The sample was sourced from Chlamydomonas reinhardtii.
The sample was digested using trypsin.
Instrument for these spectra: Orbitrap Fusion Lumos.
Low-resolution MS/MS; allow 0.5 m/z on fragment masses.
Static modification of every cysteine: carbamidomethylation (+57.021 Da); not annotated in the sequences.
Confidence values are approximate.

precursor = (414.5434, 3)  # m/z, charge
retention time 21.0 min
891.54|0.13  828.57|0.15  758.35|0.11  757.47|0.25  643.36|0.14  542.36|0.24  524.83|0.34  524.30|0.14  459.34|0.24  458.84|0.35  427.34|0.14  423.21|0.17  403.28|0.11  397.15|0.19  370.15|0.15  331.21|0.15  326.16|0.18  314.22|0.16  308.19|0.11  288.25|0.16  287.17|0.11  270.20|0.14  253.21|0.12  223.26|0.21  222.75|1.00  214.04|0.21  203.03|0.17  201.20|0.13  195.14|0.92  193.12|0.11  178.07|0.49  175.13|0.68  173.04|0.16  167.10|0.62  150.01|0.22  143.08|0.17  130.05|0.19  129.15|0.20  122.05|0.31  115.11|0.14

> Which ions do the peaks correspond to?
175.13 [y_1 +R] | 331.21 [y_2 +R] | 222.75 [y_3^2 +I] | 423.21 [y_7^2] | 458.84 [y_8^2 +A] | 524.30 [y_9^2 +M] | 195.14 [b_2 +GH] | 326.16 [b_3 +M] | 397.15 [b_4 +A] | 314.22 [y_2-NH3] | 427.34 [y_3-NH3] | 542.36 [y_4-NH3] | 308.19 [b_3-H2O] | 167.10 [a_2]

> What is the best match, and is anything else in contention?
  GHMAANTDIRR (prob. 99%)

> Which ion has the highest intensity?
That's y_3^2 at m/z 222.75, in other words the last 3 residues (IRR), charge 2+.

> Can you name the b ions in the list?
b2, b3 and b4.